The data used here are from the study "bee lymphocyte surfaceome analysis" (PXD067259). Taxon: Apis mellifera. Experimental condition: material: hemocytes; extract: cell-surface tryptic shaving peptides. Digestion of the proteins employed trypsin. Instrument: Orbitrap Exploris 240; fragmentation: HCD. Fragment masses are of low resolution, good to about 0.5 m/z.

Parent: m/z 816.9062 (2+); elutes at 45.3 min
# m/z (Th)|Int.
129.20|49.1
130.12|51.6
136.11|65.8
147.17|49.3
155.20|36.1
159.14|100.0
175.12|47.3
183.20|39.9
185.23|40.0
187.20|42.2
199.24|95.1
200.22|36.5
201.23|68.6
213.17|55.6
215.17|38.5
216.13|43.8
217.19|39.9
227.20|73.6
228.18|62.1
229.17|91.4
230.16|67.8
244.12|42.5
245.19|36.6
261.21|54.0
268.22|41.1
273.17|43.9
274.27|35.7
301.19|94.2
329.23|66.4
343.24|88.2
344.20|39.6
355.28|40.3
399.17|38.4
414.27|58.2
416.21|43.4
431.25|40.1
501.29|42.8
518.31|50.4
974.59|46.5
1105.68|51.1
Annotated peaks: 147.17 -> y1 +K, 261.21 -> y2 +N, 431.25 -> y4 +GL, 518.31 -> y5 +S, 229.17 -> b2 +ID, 343.24 -> b3 +N, 201.23 -> a2, 501.29 -> a4 or y5-17, 159.14 -> Imm-W
Candidates:
1. IDNWMLDLNSGLNK: 0.90
PTMs: none; Bonds covered: 6 of 13; Source protein: Hexamerin 70a (Hex70a, A0A8U0WQF3); Position in protein: 543-556; Species: Apis mellifera; Observed mass: 1631.798 Da; Residues whose order the peaks leave open: I1-D2, W4-N9, G11-L12